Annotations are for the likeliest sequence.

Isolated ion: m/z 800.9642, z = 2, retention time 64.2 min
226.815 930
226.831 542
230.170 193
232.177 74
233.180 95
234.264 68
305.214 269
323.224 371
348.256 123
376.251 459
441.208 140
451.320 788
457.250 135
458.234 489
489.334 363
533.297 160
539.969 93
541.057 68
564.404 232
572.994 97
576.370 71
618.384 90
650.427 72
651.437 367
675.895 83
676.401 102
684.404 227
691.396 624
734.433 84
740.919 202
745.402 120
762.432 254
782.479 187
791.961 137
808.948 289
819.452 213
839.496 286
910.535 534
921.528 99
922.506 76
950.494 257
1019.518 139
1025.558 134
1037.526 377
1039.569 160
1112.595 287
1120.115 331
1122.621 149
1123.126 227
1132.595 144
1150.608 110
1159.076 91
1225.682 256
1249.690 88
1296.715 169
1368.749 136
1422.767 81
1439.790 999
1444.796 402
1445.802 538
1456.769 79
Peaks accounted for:
451.320	y1 +K(+304.21)
564.404	y2 +I
651.437	y3 +S
782.479	y4 +M
839.496	y5 +G
910.535	y6 +A
1025.558	y7 +D
1112.595	y8 +S
1225.682	y9 +L
376.251	b1 +(+304.21)-A
489.334	b2 +L
576.370	b3 +S
691.396	b4 +D
762.432	b5 +A
819.452	b6 +G
950.494	b7 +M
1037.526	b8 +S
1150.608	b9 +I
1019.518	b8-H2O
1132.595	b9-H2O
348.256	a1
734.433	a5
1122.621	a9
791.961	precursor-H2O^2+
305.214	intact tag
Call: (+304.21)-ALSDAGMSIK(+304.21) (firm)
Modified residues: a TMTpro tag on the N-terminus and a TMTpro tag on K10
Elemental formula: C57[13C]14H123N13[15N]4O21S
Theoretical neutral mass: 1599.9151 Da
Matched intensity: 46%
Cleavages seen: 9 of 9
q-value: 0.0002
Source protein: Protein-P-II uridylyltransferase (glnD, Q6MLQ2)
Location: 724-733
Observed mass: 1599.914 Da
Order not fixed by the main ion series: none

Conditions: The sample under study is from Bdellovibrio bacteriovorus HD100. Experimental condition: strain: HD100 and K-12 MG1655; material: cell pellet; genotype: wild type; medium: Ca/HEPES buffer. Proteins were subjected to digestion with trypsin. The instrument used was Orbitrap Fusion Lumos.